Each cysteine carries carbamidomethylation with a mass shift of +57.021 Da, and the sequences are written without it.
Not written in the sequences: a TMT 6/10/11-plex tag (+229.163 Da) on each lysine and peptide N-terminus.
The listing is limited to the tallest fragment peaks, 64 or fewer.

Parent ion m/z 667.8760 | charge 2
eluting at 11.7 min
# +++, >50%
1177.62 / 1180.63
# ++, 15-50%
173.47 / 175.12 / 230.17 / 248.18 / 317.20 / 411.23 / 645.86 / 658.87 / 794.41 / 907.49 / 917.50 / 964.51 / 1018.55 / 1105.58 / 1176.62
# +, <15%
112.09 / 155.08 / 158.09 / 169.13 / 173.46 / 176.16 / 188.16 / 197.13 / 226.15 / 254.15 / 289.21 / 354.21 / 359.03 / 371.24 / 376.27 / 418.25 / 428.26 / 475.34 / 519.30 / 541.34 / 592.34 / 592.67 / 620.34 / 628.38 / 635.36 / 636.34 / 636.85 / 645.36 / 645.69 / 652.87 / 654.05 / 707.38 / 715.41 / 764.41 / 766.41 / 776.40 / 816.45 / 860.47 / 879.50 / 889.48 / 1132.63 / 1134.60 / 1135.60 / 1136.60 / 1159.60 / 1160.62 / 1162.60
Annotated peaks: 175.12 y1 +R | 371.24 y3 +PV | 428.26 y4 +G | 541.34 y5 +I | 628.38 y6 +S | 715.41 y7 +S | 816.45 y8 +T | 917.50 y9 +T | 1018.55 y10 +T | 317.20 b1 +S | 418.25 b2 +T | 519.30 b3 +T | 620.34 b4 +T | 707.38 b5 +S | 794.41 b6 +S | 907.49 b7 +I | 964.51 b8 +G | 1160.62 b10 +PV | 158.09 y1-NH3 | 354.21 y3-NH3 | 411.23 y4-NH3 | 776.40 b6-H2O | 889.48 b7-H2O | 289.21 a1 | 766.41 a6 | 879.50 a7 | 1132.63 a10 | 658.87 p-H2O++ | 155.08 int. GP | 169.13 int. PV-CO | 197.13 int. PV | 254.15 int. GPV | 112.09 immonium R-NH3 | 230.17 intact tag
Interpretation: STTTSSIGPVR
Confidence: 0.99
PTMs: only the fixed ones; Elemental formula: C53[13C]4H100N15[15N]O20; Calculated mass: 1333.7404 Da; Mass error: -2.2 ppm; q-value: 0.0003; Source protein: C2H2-type domain-containing protein (CTHT_0049900, G0SBD8); Residues: 239-249; Protein's organism: Chaetomium thermophilum

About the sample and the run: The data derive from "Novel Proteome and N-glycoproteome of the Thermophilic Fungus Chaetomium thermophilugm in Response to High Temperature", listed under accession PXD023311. The sample analysed here came from Thermochaetoides thermophila. The sample: strain: CGMCC 3.17990; material: mycelium; medium: CCM medium; time: 3 days growth; temperature: 30, 50 and 55 °C mixed in one TMT set; fraction: 13. The proteins underwent trypsin digestion. Tandem mass spectra were obtained on Q Exactive Plus by means of HCD fragmentation.